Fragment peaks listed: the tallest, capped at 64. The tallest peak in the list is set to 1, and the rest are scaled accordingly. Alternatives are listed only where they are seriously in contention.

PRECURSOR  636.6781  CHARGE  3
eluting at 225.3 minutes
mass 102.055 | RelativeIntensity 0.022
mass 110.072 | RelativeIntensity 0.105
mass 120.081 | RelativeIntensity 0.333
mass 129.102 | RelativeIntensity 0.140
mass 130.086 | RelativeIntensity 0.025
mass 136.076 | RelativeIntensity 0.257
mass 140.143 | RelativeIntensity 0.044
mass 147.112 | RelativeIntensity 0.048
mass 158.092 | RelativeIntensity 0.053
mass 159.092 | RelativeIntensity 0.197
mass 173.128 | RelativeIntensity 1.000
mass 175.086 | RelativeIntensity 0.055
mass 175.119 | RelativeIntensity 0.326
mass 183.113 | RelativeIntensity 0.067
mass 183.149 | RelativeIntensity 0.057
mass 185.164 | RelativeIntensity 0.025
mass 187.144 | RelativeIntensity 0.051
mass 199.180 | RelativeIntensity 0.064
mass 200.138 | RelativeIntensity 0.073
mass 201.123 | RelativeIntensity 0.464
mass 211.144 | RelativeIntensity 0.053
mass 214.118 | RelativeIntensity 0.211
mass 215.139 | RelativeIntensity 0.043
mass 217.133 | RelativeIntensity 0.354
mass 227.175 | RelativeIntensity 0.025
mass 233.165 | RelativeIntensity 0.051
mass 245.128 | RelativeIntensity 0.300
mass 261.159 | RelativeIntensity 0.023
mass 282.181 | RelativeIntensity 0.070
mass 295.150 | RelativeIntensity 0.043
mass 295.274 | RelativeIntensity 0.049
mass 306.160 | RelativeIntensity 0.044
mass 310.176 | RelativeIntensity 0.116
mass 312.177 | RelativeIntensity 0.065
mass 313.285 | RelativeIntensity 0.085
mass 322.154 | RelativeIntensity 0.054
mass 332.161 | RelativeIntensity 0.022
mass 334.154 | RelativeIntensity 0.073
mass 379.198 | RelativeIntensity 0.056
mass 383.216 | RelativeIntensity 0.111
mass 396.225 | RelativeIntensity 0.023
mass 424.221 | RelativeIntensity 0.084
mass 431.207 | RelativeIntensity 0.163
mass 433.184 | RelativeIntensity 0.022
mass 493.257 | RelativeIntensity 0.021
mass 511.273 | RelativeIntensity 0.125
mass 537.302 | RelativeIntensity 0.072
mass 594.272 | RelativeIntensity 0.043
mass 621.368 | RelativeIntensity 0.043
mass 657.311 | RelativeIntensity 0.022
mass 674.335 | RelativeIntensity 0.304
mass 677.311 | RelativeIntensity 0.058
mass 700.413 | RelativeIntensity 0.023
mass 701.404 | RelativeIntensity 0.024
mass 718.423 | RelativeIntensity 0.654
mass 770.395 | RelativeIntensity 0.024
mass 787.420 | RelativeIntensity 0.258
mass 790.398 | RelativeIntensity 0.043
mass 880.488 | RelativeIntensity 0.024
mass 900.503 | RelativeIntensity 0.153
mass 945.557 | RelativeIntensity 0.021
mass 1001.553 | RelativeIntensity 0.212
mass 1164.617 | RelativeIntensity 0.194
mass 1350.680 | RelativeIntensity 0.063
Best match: SLLPFWYTLLYQAHR
Confidence: 99%
Modified residues: none | Monoisotopic mass: 1907.0094 Da | Intensity explained: 71% | Bond coverage: 11 of 14 | Protein match: Neutral alpha-glucosidase AB (GANAB, Q14697) | Position in protein: 706-720 | Species: Homo sapiens
Labelled peaks:
110.072: imm H
120.081: imm F
136.076: imm Y
158.092: y1-NH3+
159.092: imm W
173.128: a2+
175.119: y1+
183.113: b2-H2O+
183.149: internal-LP-CO
187.144: internal-TL-CO
199.180: internal-LL-CO
201.123: b2+
211.144: internal-LP
215.139: internal-TL
217.133: internal-PF-CO
227.175: internal-LL
245.128: internal-PF
295.150: y2-NH3+
306.160: internal-FW-CO
312.177: y2+
334.154: internal-FW
383.216: y3+
431.207: internal-PFW
511.273: y4+
594.272: internal-PFWY
657.311: y5-NH3+
674.335: y5+
770.395: y6-NH3+
787.420: y6+
900.503: y7+
1001.553: y8+
1164.617: y9+
1350.680: y10+

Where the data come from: The analysed material came from Homo sapiens. Sample conditions: material: primary fibroblasts; treatment: interleukin 1-beta; extract: cytoplasmic fraction; method: Q Exactive, data-dependent, label-free. The spectra were recorded with HCD fragmentation.